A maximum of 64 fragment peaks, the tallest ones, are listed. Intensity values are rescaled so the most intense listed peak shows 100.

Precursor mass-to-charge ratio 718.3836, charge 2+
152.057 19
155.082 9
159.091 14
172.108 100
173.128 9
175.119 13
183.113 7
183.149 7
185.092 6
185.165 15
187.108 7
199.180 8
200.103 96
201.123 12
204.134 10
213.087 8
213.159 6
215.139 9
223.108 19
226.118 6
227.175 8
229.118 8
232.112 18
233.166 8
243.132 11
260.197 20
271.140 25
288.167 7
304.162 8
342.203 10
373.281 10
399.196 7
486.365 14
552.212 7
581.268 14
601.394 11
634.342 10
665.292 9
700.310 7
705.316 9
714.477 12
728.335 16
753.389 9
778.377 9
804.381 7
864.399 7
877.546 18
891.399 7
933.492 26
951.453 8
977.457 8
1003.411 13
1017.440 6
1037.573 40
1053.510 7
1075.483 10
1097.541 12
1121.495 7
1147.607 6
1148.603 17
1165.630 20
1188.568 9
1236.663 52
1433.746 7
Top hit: [+57.0215]-AAAQC[+57.0215]YIDLIIK
Probability: 70%
Runners-up: something else (prob. 30%)
Precursor neutral mass: 1434.753 Da
Ions assigned: a2 172.108, internal LI-CO 199.180, b2 200.103, internal ID-CO 201.123, internal LI 227.175, internal ID 229.118, y2 260.197, b3 271.140, internal IDL 342.203, y3 373.281, b4 399.196, y4 486.365, internal C[+57.0215]YID 552.212, y5 601.394, y6 714.477, y7 877.546, y8 1037.573, y9-NH3 1148.603, y9 1165.630, y10 1236.663

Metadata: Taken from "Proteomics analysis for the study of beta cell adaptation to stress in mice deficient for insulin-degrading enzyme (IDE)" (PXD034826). The origin of the sample is Mus musculus. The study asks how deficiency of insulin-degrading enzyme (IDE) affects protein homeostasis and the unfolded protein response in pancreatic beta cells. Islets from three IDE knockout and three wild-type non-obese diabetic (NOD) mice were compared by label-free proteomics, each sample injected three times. Recorded for this sample: strain: NOD; material: pancreatic islets. Digested with trypsin. What were the spectra measured on? timsTOF. Note that fragments of known charge are reported as if singly charged.